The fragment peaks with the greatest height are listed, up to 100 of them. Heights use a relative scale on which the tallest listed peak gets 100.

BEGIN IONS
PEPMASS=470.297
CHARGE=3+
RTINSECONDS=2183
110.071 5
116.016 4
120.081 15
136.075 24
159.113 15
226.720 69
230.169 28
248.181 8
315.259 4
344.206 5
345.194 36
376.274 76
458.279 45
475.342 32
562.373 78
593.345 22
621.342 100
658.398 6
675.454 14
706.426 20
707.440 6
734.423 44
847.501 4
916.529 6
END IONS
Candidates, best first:
1) [TMT6plex]-N[Deamidated]LYIISVK[TMT6plex]	0.99
Elemental formula: C61[13C]8H115N11[15N]2O17 | Bonds covered: 7 of 7 | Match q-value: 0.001
Matched peaks: 136.075 (imm. Y); 230.169 (cleaved tag); 345.194 (b_1); 376.274 (y_1); 458.279 (b_2); 475.342 (y_2); 562.373 (y_3); 593.345 (a_3); 621.342 (b_3); 675.454 (y_4); 706.426 (a_4); 707.440 (a_4 isotope); 734.423 (b_4); 847.501 (b_5); 916.529 (b_6-H2O)

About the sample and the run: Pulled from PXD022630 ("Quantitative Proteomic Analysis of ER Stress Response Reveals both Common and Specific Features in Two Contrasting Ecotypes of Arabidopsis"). The sample material stems from Arabidopsis thaliana. Sample details: material: whole seedlings. Cleaved with trypsin. The instrument was Q Exactive, and the fragmentation method was HCD.